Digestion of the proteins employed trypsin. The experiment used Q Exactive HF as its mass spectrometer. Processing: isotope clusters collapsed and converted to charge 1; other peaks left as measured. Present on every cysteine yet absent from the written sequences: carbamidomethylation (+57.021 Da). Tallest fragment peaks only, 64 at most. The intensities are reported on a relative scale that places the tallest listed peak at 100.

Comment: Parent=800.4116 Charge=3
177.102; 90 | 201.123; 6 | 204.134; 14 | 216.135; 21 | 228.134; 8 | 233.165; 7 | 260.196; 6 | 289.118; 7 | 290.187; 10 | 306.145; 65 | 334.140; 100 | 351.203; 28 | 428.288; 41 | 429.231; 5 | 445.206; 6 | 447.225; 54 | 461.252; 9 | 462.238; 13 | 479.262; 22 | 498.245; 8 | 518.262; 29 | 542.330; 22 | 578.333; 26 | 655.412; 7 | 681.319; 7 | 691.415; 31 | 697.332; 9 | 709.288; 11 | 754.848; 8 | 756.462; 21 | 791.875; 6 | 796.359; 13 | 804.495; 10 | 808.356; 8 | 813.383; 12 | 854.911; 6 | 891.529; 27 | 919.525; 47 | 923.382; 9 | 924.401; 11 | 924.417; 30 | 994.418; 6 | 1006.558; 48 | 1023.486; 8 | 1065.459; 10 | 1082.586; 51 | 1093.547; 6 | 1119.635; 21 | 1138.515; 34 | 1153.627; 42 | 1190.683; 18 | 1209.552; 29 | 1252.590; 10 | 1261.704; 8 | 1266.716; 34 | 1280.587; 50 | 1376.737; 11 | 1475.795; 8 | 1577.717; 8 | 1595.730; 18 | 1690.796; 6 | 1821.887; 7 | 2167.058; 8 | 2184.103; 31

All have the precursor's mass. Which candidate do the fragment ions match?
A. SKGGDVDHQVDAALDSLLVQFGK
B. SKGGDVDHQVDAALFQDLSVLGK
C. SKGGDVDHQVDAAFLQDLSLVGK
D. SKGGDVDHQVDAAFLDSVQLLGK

Select A (SKGGDVDHQVDAALDSLLVQFGK).

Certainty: 99%
Interpreted peaks: 204.134 = y2; 351.203 = y3; 479.262 = y4; 578.333 = y5; 691.415 = y6; 804.495 = y7; 891.529 = y8; 1006.558 = y9; 1119.635 = y10; 1190.683 = y11; 1261.704 = y12; 1376.737 = y13; 1475.795 = y14; 2184.103 = y21; 216.135 = b2; 445.206 = b5; 796.359 = b8; 924.417 = b9; 1023.486 = b10; 1138.515 = b11; 1209.552 = b12; 1280.587 = b13; 697.332 = b14++; 754.848 = b15++; 1595.730 = b16; 854.911 = b17++; 1821.887 = b18; 461.252 = y4-H2O; 462.238 = y4-NH3; 2167.058 = y21-NH3; 1577.717 = b16-H2O; 1690.796 = b17-H2O; 1252.590 = a13; 201.123 = internal SL; 228.134 = internal QV